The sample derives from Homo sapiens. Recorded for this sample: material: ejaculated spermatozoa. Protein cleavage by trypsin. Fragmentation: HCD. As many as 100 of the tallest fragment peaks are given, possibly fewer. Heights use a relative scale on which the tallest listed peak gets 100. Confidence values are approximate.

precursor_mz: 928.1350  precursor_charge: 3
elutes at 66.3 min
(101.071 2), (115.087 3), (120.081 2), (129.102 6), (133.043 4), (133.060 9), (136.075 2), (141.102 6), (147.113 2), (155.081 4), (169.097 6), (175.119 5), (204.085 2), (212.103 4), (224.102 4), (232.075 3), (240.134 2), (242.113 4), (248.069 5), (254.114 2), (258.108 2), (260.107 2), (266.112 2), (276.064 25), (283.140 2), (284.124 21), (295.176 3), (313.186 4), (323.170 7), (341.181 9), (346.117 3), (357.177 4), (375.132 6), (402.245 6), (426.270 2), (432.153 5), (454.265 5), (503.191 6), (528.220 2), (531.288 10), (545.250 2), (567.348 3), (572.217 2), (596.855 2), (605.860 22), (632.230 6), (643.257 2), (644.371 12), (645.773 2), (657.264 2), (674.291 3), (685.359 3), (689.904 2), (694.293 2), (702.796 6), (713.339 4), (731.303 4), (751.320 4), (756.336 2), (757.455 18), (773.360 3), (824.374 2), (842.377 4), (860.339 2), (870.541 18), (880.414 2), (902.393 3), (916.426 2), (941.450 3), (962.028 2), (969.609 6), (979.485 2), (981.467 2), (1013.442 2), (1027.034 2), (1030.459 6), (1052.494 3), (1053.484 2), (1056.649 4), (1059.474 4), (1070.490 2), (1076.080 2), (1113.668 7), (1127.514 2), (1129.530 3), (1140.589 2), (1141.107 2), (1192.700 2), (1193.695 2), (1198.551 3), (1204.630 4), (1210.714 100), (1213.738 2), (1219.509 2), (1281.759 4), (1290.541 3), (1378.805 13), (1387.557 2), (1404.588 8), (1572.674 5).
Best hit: DC(+57.02)VGAEVEKAC(+57.02)ANPAPGSVILLENLR
Probability: 99%
Elemental formula: C117H196N34O40S2 | Theoretical neutral mass: 2781.3789 Da | Mass error: +1.5 ppm | Backbone bonds with an ion: 22 of 25 | Organism: Homo sapiens | Precursor neutral mass: 2781.383 Da
Fragment ions:
immonium C(cam) 133.043
int(PA-CO) 141.102
int(PG) 155.081
int(PA) 169.097
y1 175.119
int(NP) 212.103
int(PGS-H2O) 224.102
int(AC(+57.02)) 232.075
int(PGS) 242.113
a2 248.069
int(GAE) 258.108
int(C(+57.02)V) 260.107
b2 276.064
int(ANP) 283.140
int(PAPG) 323.170
int(PGSV) 341.181
int(C(+57.02)AN) 346.117
int(LEN) 357.177
b3 375.132
y3 402.245
b4 432.153
int(PGSVI) 454.265
b5 503.191
y4 531.288
int(PGSVIL) 567.348
y11-H2O²⁺ 596.855
y11²⁺ 605.860
b6 632.230
y5 644.371
b12²⁺ 645.773
y13²⁺ 689.904
b13²⁺ 702.796
b7 731.303
b14²⁺ 751.320
y6 757.455
b8 860.339
y7 870.541
y18²⁺ 962.028
y8 969.609
y9 1056.649
b10 1059.474
y20²⁺ 1076.080
y10 1113.668
y11-H2O 1192.700
y11-NH3 1193.695
y23²⁺ 1204.630
y11 1210.714
b11 1219.509
y12 1281.759
b12 1290.541
y13 1378.805
b13-NH3 1387.557
b13 1404.588
b15 1572.674